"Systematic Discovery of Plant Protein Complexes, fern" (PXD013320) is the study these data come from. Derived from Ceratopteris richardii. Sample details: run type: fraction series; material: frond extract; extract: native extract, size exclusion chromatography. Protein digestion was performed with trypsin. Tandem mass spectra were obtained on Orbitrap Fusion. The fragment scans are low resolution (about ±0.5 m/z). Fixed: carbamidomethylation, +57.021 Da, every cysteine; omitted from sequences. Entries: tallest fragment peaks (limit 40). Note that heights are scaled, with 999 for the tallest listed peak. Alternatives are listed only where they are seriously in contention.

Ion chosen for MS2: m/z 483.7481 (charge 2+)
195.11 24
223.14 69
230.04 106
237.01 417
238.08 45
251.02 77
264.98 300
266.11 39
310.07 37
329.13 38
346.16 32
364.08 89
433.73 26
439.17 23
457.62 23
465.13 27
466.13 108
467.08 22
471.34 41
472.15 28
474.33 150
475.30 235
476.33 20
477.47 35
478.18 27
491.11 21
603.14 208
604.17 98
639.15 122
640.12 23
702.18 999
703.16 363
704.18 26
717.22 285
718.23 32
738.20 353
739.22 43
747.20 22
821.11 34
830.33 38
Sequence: TYVDNLNK
P(correct): 80%
Measured neutral mass: 965.482 Da
Fragment matches:
y5 603.14
y6 702.18
b2 264.98
b3 364.08
b3-18 346.16
a2 237.01
prec-18^2 474.33
y5+i 604.17
y6+i 703.16